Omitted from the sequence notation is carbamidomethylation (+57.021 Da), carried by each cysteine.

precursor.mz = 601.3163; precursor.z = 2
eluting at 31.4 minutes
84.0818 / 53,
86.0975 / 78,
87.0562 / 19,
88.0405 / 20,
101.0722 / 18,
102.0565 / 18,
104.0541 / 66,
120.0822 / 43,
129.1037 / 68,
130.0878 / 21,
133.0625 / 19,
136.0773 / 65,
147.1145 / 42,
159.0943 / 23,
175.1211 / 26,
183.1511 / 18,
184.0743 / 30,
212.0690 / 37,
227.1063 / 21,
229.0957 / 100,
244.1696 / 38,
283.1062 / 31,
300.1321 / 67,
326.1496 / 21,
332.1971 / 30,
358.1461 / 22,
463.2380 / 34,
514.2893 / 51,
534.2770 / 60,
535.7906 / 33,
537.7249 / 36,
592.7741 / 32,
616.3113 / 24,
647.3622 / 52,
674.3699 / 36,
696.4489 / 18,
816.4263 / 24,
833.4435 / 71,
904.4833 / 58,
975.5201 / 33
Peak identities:
147.1145  y1
244.1696  y2
535.7906  y9^2
358.1461  b3
129.1037  y1-H2O
130.0878  y1-NH3
84.0818  imm. K-NH3
86.0975  imm. L/I
87.0562  imm. N
102.0565  imm. E
104.0541  imm. M
Peptide call: MPEMNIK[+43.0058]APK, 0.40
Neutral mass: 1200.618 Da

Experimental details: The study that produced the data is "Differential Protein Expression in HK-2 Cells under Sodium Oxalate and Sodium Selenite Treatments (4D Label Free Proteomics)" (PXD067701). Species of origin: Homo sapiens. Experimental condition: strain: HK-2; material: cells; treatment: sodium oxalate. Digestion protease: trypsin. Acquisition: HCD on Q Exactive.